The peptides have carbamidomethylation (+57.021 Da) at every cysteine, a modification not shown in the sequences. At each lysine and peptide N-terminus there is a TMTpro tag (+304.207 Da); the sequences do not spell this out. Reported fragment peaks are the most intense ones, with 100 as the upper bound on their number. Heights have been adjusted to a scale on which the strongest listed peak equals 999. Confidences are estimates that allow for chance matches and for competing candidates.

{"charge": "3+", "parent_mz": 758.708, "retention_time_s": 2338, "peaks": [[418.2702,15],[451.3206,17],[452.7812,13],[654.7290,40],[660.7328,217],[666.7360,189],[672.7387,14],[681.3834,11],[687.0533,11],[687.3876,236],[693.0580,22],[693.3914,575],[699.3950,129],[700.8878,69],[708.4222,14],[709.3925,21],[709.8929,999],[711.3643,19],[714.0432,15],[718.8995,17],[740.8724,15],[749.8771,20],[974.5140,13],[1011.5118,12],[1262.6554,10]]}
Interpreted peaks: 451.32 y1 +K | 418.27 y4^2 +VRE | 452.78 y5-H3PO4^2
Candidates, best first:
- S(ph)NKSS(ph)S(ph)VREK: less likely, 30%
- SNKS(ph)S(ph)S(ph)VREK: less likely, 25%
- S(ph)NKS(ph)SS(ph)VREK: less likely, 20%
Same sequence; the site is what is uncertain.
Observed mass: 2273.102 Da

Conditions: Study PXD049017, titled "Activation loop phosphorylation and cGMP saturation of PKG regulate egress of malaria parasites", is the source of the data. The material is from Plasmodium falciparum 3D7. The sample: strain: 3D7; material: schizonts; treatment: compound 2 for 2 h then washout for 15 min; extract: phosphopeptides (SMOAC TiO2 and Fe-NTA), high pH reversed-phase fraction; tmt mix: PKG-GFP control, pkg T695A and pkg T695E lines (rapamycin treated), 3 biological x 2 technical replicates; fraction: 4. The protease here was trypsin. Tandem mass spectra were obtained on Orbitrap Eclipse by means of CID fragmentation.